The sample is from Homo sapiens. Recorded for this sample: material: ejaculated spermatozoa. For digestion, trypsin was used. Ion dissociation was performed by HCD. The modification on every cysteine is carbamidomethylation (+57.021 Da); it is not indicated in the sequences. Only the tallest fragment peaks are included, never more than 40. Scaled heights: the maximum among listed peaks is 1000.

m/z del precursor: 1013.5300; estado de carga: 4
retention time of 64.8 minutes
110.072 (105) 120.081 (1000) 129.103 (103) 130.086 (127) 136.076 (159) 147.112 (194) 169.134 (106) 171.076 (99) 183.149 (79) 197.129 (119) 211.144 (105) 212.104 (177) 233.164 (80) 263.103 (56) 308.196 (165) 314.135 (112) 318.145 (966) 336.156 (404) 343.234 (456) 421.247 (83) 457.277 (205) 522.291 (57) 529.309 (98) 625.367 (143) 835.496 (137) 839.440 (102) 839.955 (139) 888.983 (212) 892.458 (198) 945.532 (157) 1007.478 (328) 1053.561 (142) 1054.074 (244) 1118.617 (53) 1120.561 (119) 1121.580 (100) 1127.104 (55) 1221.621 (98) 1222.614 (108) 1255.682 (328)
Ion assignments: 120.081 F immonium, 318.145 b3-18, 343.234 y3, 336.156 b3, 1007.478 y9, 457.277 y4, 892.458 y8, 147.112 y1, 212.104 NP internal, 308.196 LPP internal, 136.076 Y immonium, 130.086 y1-17, 197.129 PV internal, 1120.561 y10, 1222.614 y11 13C, 169.134 PV-28 internal, 110.072 H immonium, 211.144 LP internal, 129.103 y1-18, 171.076 b2-18, 1221.621 y11, 183.149 LP-28 internal, 522.291 PPEVV internal, 263.103 DF internal
Putative IDs:
#1 STFLPPLPTSVQNLAHPPEVVLTDFQTLDGSQYNPVK as its M+1 isotope (0.55)
#2 anything else (0.45)